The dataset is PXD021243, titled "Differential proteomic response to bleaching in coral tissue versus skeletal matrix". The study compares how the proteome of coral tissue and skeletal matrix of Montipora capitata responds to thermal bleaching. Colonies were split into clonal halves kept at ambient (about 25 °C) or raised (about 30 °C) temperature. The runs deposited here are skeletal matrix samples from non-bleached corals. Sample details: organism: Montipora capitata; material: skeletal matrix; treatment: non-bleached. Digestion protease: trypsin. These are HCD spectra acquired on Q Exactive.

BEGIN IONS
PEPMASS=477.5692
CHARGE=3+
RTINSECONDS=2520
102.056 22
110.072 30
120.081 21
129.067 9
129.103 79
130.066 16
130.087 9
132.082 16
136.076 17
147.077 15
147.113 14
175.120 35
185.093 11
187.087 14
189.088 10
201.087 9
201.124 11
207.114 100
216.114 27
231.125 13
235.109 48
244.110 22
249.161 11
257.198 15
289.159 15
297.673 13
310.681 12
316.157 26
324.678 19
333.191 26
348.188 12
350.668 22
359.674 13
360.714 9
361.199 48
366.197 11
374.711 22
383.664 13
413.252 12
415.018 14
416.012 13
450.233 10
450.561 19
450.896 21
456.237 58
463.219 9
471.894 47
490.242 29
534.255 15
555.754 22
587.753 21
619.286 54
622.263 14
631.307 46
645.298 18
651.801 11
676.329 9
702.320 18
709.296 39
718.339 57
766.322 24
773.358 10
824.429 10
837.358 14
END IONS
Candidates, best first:
* KKHEAAM[+15.9949]EEWR 99%
Molecular formula: C61H95N19O19S; Error: +6.0 ppm; Share of listed intensity explained: 43%; Bonds covered: 8 of 10; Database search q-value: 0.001
Peaks accounted for:
- b2(2+), 129.103
- p-CH4SO(3+), 456.237
- y4, 619.286
- y2, 361.199
- p-NH3(3+), 471.894
- y1, 175.120
- immonium H, 110.072
- y3, 490.242
- b6(2+), 333.191
- y5, 766.322
- y9-CH4SO(2+), 555.754
- immonium E, 102.056
- y9(2+), 587.753
- b6-NH3(2+), 324.678
- y5-CH4SO, 702.320
- b2, 257.198
- b5-NH3(2+), 289.159
- y6, 837.358
- b5(2+), 297.673
- y5(2+), 383.664
- y10(2+), 651.801
- y6-CH4SO, 773.358